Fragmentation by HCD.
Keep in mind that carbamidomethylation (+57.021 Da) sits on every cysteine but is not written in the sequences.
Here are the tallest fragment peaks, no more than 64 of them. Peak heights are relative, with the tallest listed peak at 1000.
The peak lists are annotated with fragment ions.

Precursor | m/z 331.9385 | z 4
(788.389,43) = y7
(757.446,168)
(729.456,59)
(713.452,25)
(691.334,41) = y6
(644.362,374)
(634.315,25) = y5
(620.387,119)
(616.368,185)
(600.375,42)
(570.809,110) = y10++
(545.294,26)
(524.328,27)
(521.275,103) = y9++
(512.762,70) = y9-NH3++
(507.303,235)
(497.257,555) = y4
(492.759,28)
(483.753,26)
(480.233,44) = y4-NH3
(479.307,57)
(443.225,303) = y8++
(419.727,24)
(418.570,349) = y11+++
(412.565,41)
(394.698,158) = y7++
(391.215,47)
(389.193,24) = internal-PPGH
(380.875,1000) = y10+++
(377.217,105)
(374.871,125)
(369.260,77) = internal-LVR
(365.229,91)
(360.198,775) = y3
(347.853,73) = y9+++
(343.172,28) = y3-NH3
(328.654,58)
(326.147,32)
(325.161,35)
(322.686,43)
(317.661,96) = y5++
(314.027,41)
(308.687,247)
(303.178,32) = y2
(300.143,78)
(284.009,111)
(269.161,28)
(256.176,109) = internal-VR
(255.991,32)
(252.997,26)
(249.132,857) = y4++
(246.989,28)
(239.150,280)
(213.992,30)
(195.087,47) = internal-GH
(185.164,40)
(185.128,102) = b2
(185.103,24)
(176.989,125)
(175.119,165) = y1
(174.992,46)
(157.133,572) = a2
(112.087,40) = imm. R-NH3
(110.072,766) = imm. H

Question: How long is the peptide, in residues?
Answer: 12 residues long.

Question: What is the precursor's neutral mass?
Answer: Applying (m/z − 1.00728) × 4 yields 1323.725 Da.

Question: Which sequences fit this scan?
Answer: ALVRPPGHHGQR [firm]

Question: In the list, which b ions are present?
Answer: b2.

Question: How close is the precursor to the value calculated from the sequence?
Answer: A theoretical m/z of 331.9391 puts the error at -1.8 ppm.

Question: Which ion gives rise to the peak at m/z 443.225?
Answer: Identity of m/z 443.225: y8++ - the last 8 residues (PPGHHGQR), charge 2+.

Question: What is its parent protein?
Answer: Polyamine deacetylase HDAC10 (HDAC10, Q969S8), residues 127 to 138.